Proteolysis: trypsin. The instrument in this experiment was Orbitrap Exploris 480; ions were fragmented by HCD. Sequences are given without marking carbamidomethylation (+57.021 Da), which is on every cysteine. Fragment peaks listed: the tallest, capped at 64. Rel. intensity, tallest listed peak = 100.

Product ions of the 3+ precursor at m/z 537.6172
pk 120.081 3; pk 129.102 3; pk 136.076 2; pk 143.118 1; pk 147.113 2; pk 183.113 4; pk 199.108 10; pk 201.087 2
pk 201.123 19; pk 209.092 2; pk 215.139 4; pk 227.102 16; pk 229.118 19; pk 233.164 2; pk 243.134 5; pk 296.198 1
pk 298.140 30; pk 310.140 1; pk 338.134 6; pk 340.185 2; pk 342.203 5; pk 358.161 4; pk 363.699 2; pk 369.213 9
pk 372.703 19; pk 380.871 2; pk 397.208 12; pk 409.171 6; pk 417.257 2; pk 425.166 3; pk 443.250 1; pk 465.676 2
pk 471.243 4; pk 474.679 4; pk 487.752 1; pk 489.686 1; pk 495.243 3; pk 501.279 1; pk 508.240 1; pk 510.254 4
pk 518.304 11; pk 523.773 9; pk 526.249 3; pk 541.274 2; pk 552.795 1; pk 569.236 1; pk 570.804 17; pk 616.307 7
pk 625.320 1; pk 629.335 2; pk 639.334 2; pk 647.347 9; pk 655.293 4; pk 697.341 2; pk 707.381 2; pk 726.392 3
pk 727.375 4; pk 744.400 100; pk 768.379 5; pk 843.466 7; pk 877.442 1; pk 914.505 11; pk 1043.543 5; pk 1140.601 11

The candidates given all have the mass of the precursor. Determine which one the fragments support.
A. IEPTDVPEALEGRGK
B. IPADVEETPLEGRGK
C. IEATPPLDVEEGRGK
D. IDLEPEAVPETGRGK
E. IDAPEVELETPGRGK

The answer is D, IDLEPEAVPETGRGK.

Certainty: secure, 99%
Marked peaks:
y1-18 129.10
y1 147.11
int. EP-28 199.11
int. EA 201.09
a2 201.12
int. EP-18 209.09
int. LE-28 215.14
int. EP 227.10
b2 229.12
int. LE 243.13
int. PEA 298.14
int. LEP 340.19
b3 342.20
int. DLE 358.16
y7-18^2 363.70
y7^2 372.70
int. PEAV 397.21
y4 417.26
a4 443.25
b4 471.24
y5-17 501.28
y5 518.30
int. PETGR 541.27
y11^2 570.80
y6-18 629.34
y6 647.35
b6 697.34
y7-18 726.39
y7-17 727.38
y7 744.40
b7 768.38
y8 843.47
y9 914.51
y10 1043.54
y11 1140.60